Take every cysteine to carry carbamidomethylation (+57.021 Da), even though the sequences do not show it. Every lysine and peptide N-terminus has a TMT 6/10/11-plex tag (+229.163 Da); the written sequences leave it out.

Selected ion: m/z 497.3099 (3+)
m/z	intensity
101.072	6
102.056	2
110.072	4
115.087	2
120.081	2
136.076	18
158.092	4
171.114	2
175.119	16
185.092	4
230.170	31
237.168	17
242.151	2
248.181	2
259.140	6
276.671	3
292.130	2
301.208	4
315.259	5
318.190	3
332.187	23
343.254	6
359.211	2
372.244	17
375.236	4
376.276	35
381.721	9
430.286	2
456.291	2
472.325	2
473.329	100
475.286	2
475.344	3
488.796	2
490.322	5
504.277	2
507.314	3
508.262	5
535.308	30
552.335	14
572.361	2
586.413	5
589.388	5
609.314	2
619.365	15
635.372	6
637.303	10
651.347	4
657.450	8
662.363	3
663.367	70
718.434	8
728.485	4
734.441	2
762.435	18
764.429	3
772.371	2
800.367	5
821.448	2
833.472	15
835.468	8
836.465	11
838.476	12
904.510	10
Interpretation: AAYQVAALPK, 0.99
Mods: only the fixed ones
Elemental formula: C64[13C]8H118N14[15N]2O17
Precursor mass error: +0.6 ppm
Matched intensity: 64%
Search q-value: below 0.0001
Source protein: 2-iminobutanoate/2-iminopropanoate deaminase (Rida, P52759)
Position in protein: 108-117
Peak assignments:
- 101.072: imm(Q)
- 136.076: imm(Y)
- 171.114: int(VA)
- 230.170: tag ion
- 237.168: y2^2
- 242.151: int(VAA)
- 292.130: int(YQ)
- 301.208: b1
- 372.244: b2
- 376.276: y1
- 473.329: y2
- 507.314: a3
- 535.308: b3
- 586.413: y3
- 635.372: a4
- 657.450: y4
- 663.367: b4
- 728.485: y5
- 734.441: a5
- 762.435: b5
- 833.472: b6
- 904.510: b7

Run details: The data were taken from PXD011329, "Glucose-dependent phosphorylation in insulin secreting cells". Sampled organism(s): Rattus norvegicus. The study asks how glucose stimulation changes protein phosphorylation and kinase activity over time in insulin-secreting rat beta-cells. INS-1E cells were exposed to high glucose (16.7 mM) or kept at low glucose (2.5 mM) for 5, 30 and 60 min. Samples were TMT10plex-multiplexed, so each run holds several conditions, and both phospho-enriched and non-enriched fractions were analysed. Conditions of this sample: strain: INS-1E; material: cell lysate; medium: Krebs-Ringer bicarbonate HEPES buffer; multiplexed conditions: high glucose 16.7 mM and low glucose 2.5 mM at 5, 30 and 60 min. Enzyme: trypsin. Which instrument? LTQ Orbitrap Elite.